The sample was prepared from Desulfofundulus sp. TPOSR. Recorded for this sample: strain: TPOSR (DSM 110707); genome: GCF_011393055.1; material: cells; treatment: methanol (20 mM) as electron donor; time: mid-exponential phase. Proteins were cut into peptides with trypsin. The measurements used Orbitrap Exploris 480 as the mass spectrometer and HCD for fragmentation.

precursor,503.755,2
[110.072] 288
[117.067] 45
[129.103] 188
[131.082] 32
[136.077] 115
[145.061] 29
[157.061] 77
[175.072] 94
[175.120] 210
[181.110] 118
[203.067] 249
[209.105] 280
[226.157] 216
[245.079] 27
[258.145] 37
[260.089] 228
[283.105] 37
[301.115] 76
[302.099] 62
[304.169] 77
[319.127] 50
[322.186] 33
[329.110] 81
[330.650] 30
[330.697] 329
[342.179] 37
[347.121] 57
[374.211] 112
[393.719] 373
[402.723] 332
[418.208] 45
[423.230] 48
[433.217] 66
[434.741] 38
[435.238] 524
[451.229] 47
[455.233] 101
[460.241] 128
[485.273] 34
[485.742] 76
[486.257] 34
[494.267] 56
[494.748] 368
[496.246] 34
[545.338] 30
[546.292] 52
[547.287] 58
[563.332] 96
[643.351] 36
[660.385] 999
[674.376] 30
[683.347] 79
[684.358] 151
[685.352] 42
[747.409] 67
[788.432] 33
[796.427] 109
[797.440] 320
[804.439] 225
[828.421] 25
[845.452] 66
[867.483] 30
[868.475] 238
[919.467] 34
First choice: SDGSPKPYR (confident, 99%)
Calculated monoisotopic mass: 1005.4880 Da
Share of listed intensity explained: 61%
Cleavages seen: 7 of 8
Stretches of unproven order: P7-Y8
Peak identities: 660.385 is y_5 | 435.238 is y_3 | 393.719 is y_7-18^2+ | 494.748 is precursor-18^2+ | 402.723 is y_7^2+ | 330.697 is y_5^2+ | 203.067 is b_2 | 260.089 is b_3 | 804.439 is y_7 | 226.157 is internal PK | 175.120 is y_1 | 460.241 is y_8^2+ | 136.077 is immonium Y | 374.211 is y_6^2+ | 563.332 is y_4 | 175.072 is a_2 | 329.110 is b_4-18 | 347.121 is b_4 | 319.127 is a_4 | 451.229 is y_8-18^2+ | 117.067 is internal GS-28 | 418.208 is y_3-17 | 919.467 is y_8 | 322.186 is y_5-17^2+ | 145.061 is internal GS